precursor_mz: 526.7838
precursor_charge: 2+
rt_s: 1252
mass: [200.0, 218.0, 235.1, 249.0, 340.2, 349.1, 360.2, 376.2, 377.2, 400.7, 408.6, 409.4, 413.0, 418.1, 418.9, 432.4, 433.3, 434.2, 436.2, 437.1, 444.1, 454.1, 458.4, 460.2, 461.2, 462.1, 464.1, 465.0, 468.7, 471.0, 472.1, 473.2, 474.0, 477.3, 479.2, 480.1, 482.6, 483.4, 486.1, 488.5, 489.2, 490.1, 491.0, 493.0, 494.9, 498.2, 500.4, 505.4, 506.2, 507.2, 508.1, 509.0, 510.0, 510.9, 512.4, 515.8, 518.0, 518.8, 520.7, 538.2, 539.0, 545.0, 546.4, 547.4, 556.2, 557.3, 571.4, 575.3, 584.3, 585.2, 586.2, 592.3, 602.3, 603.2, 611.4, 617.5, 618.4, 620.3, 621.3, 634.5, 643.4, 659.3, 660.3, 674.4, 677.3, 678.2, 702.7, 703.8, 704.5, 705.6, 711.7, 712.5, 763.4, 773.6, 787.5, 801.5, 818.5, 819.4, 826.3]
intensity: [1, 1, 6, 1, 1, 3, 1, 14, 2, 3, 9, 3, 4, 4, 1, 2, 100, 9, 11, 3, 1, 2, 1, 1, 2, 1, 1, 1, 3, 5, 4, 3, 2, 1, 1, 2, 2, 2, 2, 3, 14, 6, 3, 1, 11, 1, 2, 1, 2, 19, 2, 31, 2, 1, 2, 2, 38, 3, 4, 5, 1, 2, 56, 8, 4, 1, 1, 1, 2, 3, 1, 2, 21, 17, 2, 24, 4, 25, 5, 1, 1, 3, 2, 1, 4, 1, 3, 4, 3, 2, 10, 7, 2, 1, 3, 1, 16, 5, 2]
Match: SM[+15.9949]NSALGK[+229.1629]
Certainty: 0.99
Next best: none in contention
Chemical formula: C40[13C]4H78N11[15N]O15S
Precursor mass error: -0.4 ppm
Taxon: Homo sapiens
Neutral mass: 1051.553 Da
Order not shown by the fragments: S1-M2
Fragment annotation: 376.2 is y1, 433.3 is y2, 546.4 is y3, 617.5 is y4, 818.5 is y6, 235.1 is b2, 349.1 is b3, 436.2 is b4, 507.2 is b5, 620.3 is b6, 677.3 is b7, 418.1 is b4-H2O, 489.2 is b5-H2O, 602.3 is b6-H2O, 659.3 is b7-H2O, 518.0 is precursor-H2O++, 377.2 is y1 isotope, 434.2 is y2 isotope, 437.1 is b4 isotope, 508.1 is b5 isotope, 547.4 is y3 isotope, 618.4 is y4 isotope, 621.3 is b6 isotope, 678.2 is b7 isotope, 819.4 is y6 isotope

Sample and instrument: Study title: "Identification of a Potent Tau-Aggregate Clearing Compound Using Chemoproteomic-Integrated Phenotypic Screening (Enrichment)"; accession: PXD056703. Source species: Homo sapiens. Sample details: strain: SH-SY5Y; material: cell lysate; extract: streptavidin enrichment of probe-labelled proteins. Enzymatic digestion was performed using trypsin. For these measurements the instrument was Orbitrap Fusion Lumos and fragmentation was done by CID. Fragment m/z values are accurate only to about 0.5.